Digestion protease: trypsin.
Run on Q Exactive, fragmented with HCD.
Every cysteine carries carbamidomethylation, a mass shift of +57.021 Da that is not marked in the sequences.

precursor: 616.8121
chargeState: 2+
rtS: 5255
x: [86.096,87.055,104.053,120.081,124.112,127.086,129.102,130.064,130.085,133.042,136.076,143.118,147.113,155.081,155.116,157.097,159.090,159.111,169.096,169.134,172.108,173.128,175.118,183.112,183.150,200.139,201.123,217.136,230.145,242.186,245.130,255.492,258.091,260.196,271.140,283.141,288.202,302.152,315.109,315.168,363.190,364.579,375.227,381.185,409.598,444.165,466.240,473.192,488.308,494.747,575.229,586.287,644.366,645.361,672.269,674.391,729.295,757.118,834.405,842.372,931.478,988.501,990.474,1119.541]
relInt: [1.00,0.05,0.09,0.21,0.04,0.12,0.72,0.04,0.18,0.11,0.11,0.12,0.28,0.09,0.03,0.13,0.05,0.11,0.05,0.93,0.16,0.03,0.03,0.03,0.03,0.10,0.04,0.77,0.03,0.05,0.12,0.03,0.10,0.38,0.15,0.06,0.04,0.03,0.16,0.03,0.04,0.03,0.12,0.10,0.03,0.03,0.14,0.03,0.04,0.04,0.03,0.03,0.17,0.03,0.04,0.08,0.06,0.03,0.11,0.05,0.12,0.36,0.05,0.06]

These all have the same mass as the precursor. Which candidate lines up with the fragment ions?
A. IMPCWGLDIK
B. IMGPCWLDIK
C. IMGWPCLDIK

Option B: IMGPCWLDIK. Counting the matched b and y ions gives 8 for A, 13 for B and 11 for C.

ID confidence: near certain
Peak annotations:
  147.113 y1
  260.196 y2
  375.227 y3
  488.308 y4
  674.391 y5
  834.405 y6
  931.478 y7
  466.240 y7^2
  988.501 y8
  494.747 y8^2
  1119.541 y9
  245.130 b2
  302.152 b3
  129.102 y1-18
  130.085 y1-17
  242.186 y2-18
  217.136 a2
  127.086 int(GP-28)
  155.081 int(GP)
  258.091 int(PC)
  315.109 int(GPC)
  575.229 int(CWLD)
  86.096 imm L/I
  104.053 imm M
  133.042 imm C(cam)
  159.090 imm W